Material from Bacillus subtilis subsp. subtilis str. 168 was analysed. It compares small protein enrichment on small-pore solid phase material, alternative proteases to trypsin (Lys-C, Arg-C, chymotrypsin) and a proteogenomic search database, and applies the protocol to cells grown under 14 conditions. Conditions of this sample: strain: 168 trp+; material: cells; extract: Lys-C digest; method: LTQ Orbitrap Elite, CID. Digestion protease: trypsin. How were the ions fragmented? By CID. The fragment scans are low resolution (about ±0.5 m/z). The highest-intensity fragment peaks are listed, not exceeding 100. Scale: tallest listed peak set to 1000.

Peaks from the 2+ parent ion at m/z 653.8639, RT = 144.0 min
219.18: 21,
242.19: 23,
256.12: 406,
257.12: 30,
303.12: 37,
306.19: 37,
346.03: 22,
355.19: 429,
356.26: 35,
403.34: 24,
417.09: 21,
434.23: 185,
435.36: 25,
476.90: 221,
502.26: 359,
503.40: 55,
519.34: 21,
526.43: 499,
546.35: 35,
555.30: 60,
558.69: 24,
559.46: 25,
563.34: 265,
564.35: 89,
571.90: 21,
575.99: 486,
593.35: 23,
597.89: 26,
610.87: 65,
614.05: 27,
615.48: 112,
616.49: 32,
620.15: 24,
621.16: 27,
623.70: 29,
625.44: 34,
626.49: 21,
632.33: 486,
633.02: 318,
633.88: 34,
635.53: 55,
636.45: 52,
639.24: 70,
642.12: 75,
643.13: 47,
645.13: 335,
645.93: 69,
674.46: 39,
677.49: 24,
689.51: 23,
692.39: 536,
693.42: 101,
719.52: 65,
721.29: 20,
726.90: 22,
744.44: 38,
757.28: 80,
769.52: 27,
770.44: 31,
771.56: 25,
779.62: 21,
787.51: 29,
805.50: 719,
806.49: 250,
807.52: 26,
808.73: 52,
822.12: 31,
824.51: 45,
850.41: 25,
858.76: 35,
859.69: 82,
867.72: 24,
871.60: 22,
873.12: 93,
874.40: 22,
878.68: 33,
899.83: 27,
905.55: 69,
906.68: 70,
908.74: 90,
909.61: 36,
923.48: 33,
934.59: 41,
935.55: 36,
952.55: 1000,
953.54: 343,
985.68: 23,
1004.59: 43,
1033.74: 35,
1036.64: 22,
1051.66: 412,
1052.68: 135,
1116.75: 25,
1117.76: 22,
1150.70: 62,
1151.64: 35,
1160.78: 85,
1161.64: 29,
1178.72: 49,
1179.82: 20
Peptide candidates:
- [Carbamyl]-IVVFIEEMRK [0.90]
Modified residues: carbamylation on the N-terminus | Calculated monoisotopic mass: 1305.7115 Da | Share of listed intensity explained: 70% | Organism: Bacillus subtilis | Neutral mass: 1305.713 Da
Ion assignments:
303.12 → y(2)+
434.23 → y(3)+
563.34 → y(4)+
692.39 → y(5)+
805.50 → y(6)+
952.55 → y(7)+
476.90 → y(7)++
1051.66 → y(8)+
526.43 → y(8)++
1150.70 → y(9)+
575.99 → y(9)++
256.12 → b(2)+
355.19 → b(3)+
502.26 → b(4)+
615.48 → b(5)+
744.44 → b(6)+
1004.59 → b(8)+
1160.78 → b(9)+
546.35 → y(4)-NH3+
674.46 → y(5)-H2O+
787.51 → y(6)-H2O+
934.59 → y(7)-H2O+
645.13 → parent-H2O++
356.26 → b(3)+ isotope
435.36 → y(3)+ isotope
503.40 → b(4)+ isotope
564.35 → y(4)+ isotope
616.49 → b(5)+ isotope
693.42 → y(5)+ isotope
806.49 → y(6)+ isotope
953.54 → y(7)+ isotope
1052.68 → y(8)+ isotope
1151.64 → y(9)+ isotope
1161.64 → b(9)+ isotope